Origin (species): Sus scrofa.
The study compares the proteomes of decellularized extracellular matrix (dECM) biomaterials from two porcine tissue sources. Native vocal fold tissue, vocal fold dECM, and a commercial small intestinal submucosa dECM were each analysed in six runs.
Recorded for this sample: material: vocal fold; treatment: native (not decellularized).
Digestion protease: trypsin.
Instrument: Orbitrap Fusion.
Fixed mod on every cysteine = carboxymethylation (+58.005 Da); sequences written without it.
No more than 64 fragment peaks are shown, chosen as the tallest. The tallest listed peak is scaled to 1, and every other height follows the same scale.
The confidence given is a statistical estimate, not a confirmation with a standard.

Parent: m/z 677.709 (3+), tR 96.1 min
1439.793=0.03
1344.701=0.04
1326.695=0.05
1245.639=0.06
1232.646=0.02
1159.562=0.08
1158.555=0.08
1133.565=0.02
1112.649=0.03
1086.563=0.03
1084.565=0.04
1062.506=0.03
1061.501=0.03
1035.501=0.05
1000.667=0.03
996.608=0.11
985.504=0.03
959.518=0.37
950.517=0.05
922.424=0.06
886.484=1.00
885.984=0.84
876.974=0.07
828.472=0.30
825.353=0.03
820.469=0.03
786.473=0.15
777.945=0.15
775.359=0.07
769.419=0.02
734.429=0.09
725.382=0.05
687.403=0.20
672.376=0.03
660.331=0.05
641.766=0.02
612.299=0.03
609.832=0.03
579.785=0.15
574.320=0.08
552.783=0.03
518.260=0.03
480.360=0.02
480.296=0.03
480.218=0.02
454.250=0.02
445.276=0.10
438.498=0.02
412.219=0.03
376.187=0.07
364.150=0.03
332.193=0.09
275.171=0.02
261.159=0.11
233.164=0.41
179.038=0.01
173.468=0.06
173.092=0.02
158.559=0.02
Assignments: y2 +QK = 275.171, y3 +G = 332.193, y4 +L = 445.276, y5 +E = 574.320, y6 +I = 687.403, y7 +V = 786.473, y9 +PL = 996.608, y13++ = 734.429, y14++ +S = 777.945, y15++ +T = 828.472, y16++ +D = 885.984, y17++ +F = 959.518, b2 +IF = 261.159, b3 +D = 376.187, b9 = 1035.501, b9++ = 518.260, b11 +PL = 1245.639, y16-H2O++ = 876.974, y17-H2O++ = 950.517, b12-H2O = 1326.695, b13-H2O = 1439.793, a2 = 233.164, internal-FDT = 364.150, y16++ isotope = 886.484
Shortlist: {"IFDTSLSRDPLVIELGQK": "confident"}
PTMs: none | Molecular formula: C91H151N23O29 | Bonds covered: 12 of 17